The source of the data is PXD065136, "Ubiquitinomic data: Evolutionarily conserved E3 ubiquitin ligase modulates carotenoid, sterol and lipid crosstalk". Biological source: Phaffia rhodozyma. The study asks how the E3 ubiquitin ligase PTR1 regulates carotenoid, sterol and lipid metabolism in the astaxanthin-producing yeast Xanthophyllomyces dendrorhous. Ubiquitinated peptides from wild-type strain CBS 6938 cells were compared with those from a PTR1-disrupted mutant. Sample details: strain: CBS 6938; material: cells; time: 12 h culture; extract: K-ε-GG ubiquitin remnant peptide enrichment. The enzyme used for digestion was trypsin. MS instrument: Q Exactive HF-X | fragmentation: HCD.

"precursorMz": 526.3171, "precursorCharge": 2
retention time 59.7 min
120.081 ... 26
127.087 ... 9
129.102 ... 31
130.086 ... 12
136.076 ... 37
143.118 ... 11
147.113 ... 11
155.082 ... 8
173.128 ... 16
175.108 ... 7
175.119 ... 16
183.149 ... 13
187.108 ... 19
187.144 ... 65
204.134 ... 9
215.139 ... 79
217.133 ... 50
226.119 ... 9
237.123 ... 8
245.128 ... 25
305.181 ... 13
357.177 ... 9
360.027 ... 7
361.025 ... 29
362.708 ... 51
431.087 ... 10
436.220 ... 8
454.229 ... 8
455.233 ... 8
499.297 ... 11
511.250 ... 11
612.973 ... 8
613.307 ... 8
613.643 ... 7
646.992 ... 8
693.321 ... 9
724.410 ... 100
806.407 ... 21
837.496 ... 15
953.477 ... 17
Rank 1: TIIPQINPR (prob. 99%)
Molecular formula: C47H82N14O13; Calculated monoisotopic mass: 1050.6186 Da; Share of listed intensity explained: 42%
Assigned peaks:
120.081 ... 26 "?"
127.087 ... 9 "?"
129.102 ... 31 "?"
130.086 ... 12 "?"
136.076 ... 37 "?"
143.118 ... 11 "?"
147.113 ... 11 "?"
155.082 ... 8 "?"
173.128 ... 16 "?"
175.108 ... 7 "?"
175.119 ... 16 "y1"
183.149 ... 13 "?"
187.108 ... 19 "?"
187.144 ... 65 "a2"
204.134 ... 9 "?"
215.139 ... 79 "b2"
217.133 ... 50 "?"
226.119 ... 9 "int. PQ"
237.123 ... 8 "?"
245.128 ... 25 "?"
305.181 ... 13 "?"
357.177 ... 9 "?"
360.027 ... 7 "?"
361.025 ... 29 "?"
362.708 ... 51 "y6²⁺"
431.087 ... 10 "?"
436.220 ... 8 "?"
454.229 ... 8 "?"
455.233 ... 8 "?"
499.297 ... 11 "y4"
511.250 ... 11 "?"
612.973 ... 8 "?"
613.307 ... 8 "?"
613.643 ... 7 "?"
646.992 ... 8 "?"
693.321 ... 9 "?"
724.410 ... 100 "y6"
806.407 ... 21 "?"
837.496 ... 15 "y7"
953.477 ... 17 "?"